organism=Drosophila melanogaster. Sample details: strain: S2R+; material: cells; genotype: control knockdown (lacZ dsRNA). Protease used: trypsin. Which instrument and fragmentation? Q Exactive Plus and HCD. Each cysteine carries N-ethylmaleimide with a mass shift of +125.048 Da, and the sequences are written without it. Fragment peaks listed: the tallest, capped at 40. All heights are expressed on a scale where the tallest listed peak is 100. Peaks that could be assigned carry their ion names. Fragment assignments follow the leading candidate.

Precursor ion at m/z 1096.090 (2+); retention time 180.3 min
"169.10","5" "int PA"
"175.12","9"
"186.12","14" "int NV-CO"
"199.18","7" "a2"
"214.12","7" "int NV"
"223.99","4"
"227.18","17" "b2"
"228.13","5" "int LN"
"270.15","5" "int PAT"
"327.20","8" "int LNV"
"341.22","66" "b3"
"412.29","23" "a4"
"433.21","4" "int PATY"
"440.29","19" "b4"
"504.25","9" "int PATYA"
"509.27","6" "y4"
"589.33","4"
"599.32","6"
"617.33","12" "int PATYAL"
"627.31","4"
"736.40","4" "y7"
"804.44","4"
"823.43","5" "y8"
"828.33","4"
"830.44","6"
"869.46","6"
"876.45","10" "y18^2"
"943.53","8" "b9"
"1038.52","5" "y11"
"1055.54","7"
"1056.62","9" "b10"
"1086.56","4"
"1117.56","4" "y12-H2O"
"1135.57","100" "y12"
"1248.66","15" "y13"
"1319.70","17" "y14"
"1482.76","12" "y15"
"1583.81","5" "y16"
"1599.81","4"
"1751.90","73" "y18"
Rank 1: ILNVPATYALPGSASGAVSFQK
Match confidence: confident, 99%
Lower-ranked matches: none
Modified residues: none; Matched intensity: 89%; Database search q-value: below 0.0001; Source protein: Jumonji, AT rich interactive domain protein 2 (Jarid2, Q9VT00); Residues: 917-938; Taxon: Drosophila melanogaster; Precursor neutral mass: 2190.165 Da; Order not shown by the fragments: P5-A6, G12-A14, G16-V18, S19-K22